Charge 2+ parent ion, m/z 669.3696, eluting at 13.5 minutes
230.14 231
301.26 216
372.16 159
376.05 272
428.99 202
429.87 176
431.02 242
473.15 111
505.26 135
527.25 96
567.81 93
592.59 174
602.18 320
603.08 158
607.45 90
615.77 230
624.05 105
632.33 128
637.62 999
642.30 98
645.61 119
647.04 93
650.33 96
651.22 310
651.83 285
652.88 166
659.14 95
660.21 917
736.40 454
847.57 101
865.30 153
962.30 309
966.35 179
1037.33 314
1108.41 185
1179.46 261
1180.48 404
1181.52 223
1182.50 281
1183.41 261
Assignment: [TMT6plex]-AATEGSSEK[TMT6plex] - 0.99
PTMs: a TMT 6/10/11-plex tag on the N-terminus and a TMT 6/10/11-plex tag on K9
Mass error: +0.5 ppm
Bond coverage: 7 of 8
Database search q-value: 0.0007
Observed mass: 1336.725 Da
Residues the ladder does not order: none
Peaks accounted for: b1 = 301.26, b2 = 372.16, y1 = 376.05, b3 = 473.15, y2 = 505.26, b4 = 602.18, b4 isotope = 603.08, b5 = 659.14, parent-H2O++ = 660.21, y5 = 736.40, y6 = 865.30, b8 = 962.30, y7 = 966.35, y8 = 1037.33

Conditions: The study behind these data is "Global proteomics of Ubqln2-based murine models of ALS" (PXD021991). Species in the dataset: Homo sapiens and Mus musculus. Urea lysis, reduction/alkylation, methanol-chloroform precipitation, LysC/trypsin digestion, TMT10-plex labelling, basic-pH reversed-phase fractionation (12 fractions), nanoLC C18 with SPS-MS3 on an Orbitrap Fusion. Sample details: material: hippocampus; tmt channels: Ubqln2 knockout and wild type littermates mixed; method: TMT10-plex SPS-MS3, Orbitrap Fusion; fraction: 8. The protease here was trypsin. The experiment used CID for fragmentation. Fragment tolerance: 0.5 m/z.